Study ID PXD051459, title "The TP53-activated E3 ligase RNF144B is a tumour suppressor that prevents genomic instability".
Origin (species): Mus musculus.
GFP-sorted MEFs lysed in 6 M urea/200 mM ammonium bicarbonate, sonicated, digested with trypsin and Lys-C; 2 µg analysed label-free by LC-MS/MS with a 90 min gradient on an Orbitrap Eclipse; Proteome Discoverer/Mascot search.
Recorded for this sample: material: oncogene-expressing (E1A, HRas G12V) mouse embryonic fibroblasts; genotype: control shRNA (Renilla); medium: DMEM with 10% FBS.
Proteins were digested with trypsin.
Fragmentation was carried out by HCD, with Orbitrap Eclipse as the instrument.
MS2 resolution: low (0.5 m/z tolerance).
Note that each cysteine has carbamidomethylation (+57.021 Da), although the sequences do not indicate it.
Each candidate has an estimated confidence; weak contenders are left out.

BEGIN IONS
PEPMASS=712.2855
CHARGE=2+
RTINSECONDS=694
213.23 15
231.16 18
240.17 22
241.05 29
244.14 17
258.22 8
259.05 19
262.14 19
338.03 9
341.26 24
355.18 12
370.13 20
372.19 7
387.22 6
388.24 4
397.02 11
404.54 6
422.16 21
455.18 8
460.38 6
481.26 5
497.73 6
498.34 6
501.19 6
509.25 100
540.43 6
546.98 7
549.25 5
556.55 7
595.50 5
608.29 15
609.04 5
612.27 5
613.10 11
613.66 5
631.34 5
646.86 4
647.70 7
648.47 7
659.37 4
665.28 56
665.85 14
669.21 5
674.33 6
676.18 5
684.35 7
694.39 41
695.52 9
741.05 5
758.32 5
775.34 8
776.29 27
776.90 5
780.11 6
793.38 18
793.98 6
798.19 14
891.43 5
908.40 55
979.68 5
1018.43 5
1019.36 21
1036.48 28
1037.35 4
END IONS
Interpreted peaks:
m/z 262.14: y2+
m/z 422.16: y3+
m/z 509.25: y4+
m/z 608.29: y5+
m/z 665.28: y6+
m/z 793.38: y7+
m/z 908.40: y8+
m/z 1036.48: y9+
m/z 259.05: b2+
m/z 631.34: b5+
m/z 244.14: y2-H2O+
m/z 775.34: y7-H2O+
m/z 776.29: y7-NH3+
m/z 891.43: y8-NH3+
m/z 1018.43: y9-H2O+
m/z 1019.36: y9-NH3+
m/z 241.05: b2-H2O+
m/z 370.13: b3-H2O+
m/z 498.34: b4-H2O+
m/z 613.10: b5-H2O+
m/z 231.16: a2+
m/z 1037.35: y9+ M+1
Best match: EEEQDQGVSCDK, 0.99
Calculated mass: 1422.5569 Da | Error: -0.3 ppm | Share of listed intensity explained: 59% | Taxon: Mus musculus